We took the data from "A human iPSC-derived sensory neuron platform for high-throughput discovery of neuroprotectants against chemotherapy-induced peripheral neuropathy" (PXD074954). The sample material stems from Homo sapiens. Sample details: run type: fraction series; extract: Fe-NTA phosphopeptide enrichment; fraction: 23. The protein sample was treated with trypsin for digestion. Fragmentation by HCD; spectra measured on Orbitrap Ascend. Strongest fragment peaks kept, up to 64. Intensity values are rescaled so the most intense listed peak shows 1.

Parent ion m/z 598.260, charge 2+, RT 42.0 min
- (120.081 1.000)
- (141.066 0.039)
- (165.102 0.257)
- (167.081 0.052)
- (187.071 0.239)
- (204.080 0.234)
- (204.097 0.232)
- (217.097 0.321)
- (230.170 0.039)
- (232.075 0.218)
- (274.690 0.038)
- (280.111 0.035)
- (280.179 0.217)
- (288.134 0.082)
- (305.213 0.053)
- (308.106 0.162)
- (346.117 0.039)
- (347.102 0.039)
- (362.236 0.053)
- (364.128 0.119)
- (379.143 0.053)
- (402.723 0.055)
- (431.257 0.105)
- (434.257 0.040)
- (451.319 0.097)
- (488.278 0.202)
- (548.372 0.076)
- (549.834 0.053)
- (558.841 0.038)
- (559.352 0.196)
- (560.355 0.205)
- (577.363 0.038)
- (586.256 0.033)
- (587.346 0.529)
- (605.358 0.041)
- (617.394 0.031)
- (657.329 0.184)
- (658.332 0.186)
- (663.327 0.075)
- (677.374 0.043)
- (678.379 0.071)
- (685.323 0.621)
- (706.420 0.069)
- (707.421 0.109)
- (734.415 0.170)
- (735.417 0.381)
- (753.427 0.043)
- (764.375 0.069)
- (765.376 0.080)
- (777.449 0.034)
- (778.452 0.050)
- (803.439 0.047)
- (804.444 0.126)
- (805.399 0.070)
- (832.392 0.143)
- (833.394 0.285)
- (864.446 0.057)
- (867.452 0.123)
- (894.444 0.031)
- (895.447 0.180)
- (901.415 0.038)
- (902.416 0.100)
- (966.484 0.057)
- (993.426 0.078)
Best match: (+304.21)-GS(+79.97)GVFC(+57.02)AN
Confidence: 99%
PTMs: a TMTpro tag on the N-terminus, phosphorylation on S2 and carbamidomethylation on C6 | Chemical formula: C41[13C]7H76N11[15N]2O18PS | Share of listed intensity explained: 51% | Backbone bonds with an ion: 5 of 7 | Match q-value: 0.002 | Protein's organism: Homo sapiens | Cleavage: one end was not made by the enzyme | Stretches of unproven order: S2-G3, A7-N8
What each peak is: 204.097 -> y2, 364.128 -> y3, 362.236 -> b1, 586.256 -> b3, 685.323 -> b4, 832.392 -> b5, 187.071 -> y2-NH3, 346.117 -> y3-H2O, 347.102 -> y3-NH3, 431.257 -> b2-H3PO4, 488.278 -> b3-H3PO4, 587.346 -> b4-H3PO4, 734.415 -> b5-H3PO4, 894.444 -> b6-H3PO4, 657.329 -> a4, 204.080 -> internal-C(+57.02)A-CO, 232.075 -> internal-C(+57.02)A, 280.111 -> internal-FC(+57.02)-CO, 308.106 -> internal-FC(+57.02), 379.143 -> internal-FC(+57.02)A, 120.081 -> F immonium, 305.213 -> intact tag